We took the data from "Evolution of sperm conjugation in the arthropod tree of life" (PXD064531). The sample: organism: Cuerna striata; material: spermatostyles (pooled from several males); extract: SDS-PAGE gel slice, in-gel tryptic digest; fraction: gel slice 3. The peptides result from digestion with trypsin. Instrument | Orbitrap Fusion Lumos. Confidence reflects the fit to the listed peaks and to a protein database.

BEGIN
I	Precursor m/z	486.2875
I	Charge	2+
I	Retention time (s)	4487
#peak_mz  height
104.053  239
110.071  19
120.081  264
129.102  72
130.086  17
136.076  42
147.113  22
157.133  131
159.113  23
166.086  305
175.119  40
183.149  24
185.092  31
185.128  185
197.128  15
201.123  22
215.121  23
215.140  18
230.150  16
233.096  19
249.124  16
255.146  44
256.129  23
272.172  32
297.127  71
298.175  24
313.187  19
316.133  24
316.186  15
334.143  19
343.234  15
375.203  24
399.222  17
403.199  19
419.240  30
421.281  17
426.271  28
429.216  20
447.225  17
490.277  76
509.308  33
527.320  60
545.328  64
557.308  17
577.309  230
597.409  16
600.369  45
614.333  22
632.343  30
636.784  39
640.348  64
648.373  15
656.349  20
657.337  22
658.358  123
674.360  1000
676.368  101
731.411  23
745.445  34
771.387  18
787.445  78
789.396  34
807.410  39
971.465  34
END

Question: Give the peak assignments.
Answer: 175.119 = y1 +R | 272.172 = y2 +P | 419.240 = y3 +F | 490.277 = y4 +A | 577.309 = y5 +S | 674.360 = y6 +P | 787.445 = y7 +L | 185.128 = b2 +AL | 255.146 = y2-NH3 | 656.349 = y6-H2O | 657.337 = y6-NH3 | 157.133 = a2 | 185.092 = PS internal | 256.129 = PSA internal | 298.175 = LPS internal | 403.199 = PSAF internal | 120.081 = imm. F

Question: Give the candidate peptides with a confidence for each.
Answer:
1) ALLPSAFPR [99%]

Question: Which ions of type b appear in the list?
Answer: b2.